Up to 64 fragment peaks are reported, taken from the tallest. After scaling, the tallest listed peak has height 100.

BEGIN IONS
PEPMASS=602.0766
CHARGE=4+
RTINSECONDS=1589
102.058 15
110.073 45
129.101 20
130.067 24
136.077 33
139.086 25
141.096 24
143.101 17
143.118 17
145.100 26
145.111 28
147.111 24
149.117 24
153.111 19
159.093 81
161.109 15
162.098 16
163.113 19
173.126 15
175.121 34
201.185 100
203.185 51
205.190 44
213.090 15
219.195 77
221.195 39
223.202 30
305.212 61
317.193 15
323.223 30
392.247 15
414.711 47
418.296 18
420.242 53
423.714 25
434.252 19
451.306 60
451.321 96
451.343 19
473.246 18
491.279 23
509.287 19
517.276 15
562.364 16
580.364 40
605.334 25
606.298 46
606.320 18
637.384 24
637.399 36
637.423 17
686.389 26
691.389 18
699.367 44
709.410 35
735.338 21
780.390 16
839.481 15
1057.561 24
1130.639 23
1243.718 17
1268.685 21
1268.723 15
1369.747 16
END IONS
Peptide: (itraq8)-DADETK(itraq8)EWIEEK(itraq8) (0.99)
PTMs: an iTRAQ 8-plex tag on the N-terminus, an iTRAQ 8-plex tag on K6 and an iTRAQ 8-plex tag on K12; Elemental formula: C85[13C]21H169N24[15N]3O35; Mass error: -4.9 ppm; Matched intensity: 29%; Backbone bonds with an ion: 9 of 11; Species: Felis catus; Neutral mass: 2404.277 Da; Order not fixed by the main ion series: T5-K6, W8-I9
Fragment assignments: 159.093 is imm W; 305.212 is whole tag; 392.247 is a1; 420.242 is b1; 451.321 is y1; 491.279 is b2; 580.364 is y2; 606.298 is b3; 691.389 is y3-H2O; 699.367 is b7^2; 709.410 is y3; 735.338 is b4; 1268.685 is b6

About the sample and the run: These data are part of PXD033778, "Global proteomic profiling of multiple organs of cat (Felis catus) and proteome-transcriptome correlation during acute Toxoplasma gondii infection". The specimen is from Felis catus. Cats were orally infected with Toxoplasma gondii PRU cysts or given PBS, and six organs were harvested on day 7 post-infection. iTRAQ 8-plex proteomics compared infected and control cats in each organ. Sample conditions: time: 7 days post-infection. The digesting enzyme was trypsin. Acquisition instrument: TripleTOF 5600.